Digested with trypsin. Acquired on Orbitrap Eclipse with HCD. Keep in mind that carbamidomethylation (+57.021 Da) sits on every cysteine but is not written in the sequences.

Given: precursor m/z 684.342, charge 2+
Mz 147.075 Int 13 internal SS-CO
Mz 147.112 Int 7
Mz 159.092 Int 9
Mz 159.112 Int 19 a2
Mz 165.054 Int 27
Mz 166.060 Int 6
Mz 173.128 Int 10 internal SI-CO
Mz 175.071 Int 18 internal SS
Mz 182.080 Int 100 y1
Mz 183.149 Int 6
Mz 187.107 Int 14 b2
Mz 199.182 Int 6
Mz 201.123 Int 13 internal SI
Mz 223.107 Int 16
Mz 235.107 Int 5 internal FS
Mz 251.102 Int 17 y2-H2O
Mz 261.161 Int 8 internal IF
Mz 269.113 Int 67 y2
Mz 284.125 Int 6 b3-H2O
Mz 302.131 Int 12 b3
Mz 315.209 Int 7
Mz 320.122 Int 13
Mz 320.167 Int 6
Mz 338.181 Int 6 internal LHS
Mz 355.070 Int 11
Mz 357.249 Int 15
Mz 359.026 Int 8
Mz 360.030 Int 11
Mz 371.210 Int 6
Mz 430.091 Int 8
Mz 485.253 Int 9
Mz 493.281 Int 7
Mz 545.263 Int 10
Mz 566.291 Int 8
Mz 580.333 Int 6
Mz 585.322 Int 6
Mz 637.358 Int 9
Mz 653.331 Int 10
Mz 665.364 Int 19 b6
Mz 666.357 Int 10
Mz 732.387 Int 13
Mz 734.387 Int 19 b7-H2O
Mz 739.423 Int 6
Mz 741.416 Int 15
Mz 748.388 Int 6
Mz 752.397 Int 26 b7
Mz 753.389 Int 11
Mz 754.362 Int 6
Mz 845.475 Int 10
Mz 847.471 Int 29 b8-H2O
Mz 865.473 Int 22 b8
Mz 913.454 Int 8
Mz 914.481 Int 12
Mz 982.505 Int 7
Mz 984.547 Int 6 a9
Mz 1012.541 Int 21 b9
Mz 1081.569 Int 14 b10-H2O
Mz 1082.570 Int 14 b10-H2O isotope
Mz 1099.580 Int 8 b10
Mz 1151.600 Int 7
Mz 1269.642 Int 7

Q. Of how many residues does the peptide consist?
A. The peptide is 12 residues long.

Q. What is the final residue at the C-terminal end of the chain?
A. Y, tyrosine.

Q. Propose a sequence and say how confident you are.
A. VSDILHSIFSSY, probability 0.99

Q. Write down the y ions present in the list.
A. y1 and y2.

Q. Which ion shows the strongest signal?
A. m/z 182.080 is assigned as y1, that is, the last residue (Y), charge 1+.

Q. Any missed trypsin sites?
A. None were missed.